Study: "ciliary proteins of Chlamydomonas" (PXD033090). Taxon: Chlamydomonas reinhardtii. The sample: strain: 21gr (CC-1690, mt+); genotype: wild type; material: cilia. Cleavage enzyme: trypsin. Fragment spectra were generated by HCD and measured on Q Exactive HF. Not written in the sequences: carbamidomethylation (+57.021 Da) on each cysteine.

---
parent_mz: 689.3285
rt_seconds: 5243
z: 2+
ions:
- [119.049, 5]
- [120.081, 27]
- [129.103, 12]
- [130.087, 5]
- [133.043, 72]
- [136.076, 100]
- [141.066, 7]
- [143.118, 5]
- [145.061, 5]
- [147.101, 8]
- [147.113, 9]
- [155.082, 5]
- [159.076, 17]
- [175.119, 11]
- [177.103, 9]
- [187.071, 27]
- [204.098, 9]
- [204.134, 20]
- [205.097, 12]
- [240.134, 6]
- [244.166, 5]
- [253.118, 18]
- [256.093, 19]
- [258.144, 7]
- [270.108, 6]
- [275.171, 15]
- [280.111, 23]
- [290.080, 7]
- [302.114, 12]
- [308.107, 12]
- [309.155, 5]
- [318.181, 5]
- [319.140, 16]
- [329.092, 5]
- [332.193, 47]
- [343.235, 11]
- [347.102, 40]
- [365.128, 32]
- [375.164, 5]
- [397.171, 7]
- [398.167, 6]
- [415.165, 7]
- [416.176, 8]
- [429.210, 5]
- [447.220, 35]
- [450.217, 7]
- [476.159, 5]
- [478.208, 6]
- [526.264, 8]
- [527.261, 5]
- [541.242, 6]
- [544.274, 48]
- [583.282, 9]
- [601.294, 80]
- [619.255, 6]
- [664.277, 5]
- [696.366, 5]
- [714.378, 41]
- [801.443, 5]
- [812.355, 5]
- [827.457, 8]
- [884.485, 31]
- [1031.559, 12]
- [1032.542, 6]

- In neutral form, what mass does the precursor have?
  1376.642 Da, where the mass equals 2 times (m/z − 1.00728).

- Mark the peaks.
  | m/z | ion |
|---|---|
| 601.294 | y_7 |
| 133.043 | imm C(cam) |
| 544.274 | y_6 |
| 332.193 | y_4 |
| 714.378 | y_8 |
| 347.102 | b_3 |
| 447.220 | y_5 |
| 365.128 | int. CFG |
| 884.485 | y_10 |
| 187.071 | b_2 |
| 120.081 | imm F |
| 280.111 | int. CF-CO |
| 204.134 | y_2 |
| 159.076 | a_2 |
| 275.171 | y_3 |
| 129.103 | y_1-H2O |
| 1031.559 | y_11 |
| 308.107 | int. CF |
| 205.097 | int. FG |
| 177.103 | int. FG-CO |
| 147.113 | y_1 |
| 827.457 | y_9 |
| 258.144 | y_3-NH3 |
| 290.080 | int. EC |
| 398.167 | int. PN[+0.9840]GAG |
| 270.108 | int. GPN[+0.9840] |
| 478.208 | int. CFGL |
| 329.092 | b_3-H2O |
| 155.082 | int. GP |
| 664.277 | b_6 |
| 130.087 | y_1-NH3 |
| 318.181 | int. FGL |
| 476.159 | b_4-H2O |

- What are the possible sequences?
  GECFGLLGPN[+0.9840]GAGK
Assignment confidence: very strong

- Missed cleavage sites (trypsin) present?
  It has none.

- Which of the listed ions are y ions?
  y1, y2, y3, y4, y5, y6, y7, y8, y9, y10 and y11.